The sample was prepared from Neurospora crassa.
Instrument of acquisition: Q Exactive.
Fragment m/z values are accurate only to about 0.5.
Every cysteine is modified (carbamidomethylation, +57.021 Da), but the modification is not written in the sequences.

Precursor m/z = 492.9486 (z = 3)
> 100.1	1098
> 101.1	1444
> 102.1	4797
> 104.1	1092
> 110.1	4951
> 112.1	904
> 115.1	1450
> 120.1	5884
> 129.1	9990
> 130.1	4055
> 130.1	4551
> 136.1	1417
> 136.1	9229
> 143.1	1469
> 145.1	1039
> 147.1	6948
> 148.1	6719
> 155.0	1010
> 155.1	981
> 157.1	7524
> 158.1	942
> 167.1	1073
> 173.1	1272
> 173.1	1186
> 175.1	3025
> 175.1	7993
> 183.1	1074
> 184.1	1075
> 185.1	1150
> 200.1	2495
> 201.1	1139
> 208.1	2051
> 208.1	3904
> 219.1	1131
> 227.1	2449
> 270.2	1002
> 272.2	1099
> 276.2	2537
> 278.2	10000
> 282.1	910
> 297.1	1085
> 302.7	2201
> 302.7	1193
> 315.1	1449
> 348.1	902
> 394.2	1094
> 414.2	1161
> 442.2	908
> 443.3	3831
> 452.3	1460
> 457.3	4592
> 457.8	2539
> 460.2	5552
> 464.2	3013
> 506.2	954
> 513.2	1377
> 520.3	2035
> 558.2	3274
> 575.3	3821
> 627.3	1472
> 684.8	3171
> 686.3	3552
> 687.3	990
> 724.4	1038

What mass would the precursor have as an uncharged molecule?
That works out to 1475.824 Da: (m/z − 1.00728) × 3.

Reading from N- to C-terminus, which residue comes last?
Lysine (K).

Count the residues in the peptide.
It has 12 residues.

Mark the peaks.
{"147.1": "y1", "315.1": "y3", "443.3": "y4", "143.1": "b2++", "627.3": "b5", "200.1": "y2-H2O", "129.1": "a1 or y1-H2O", "120.1": "imm. F"}

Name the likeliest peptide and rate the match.
RKQVDIFM[+15.9949]KPAK
Certainty: almost certain, 98%

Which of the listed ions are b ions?
b2 and b5.

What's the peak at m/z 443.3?
The signal at m/z 443.3 is annotated y4: the last 4 residues (KPAK), charge 1+.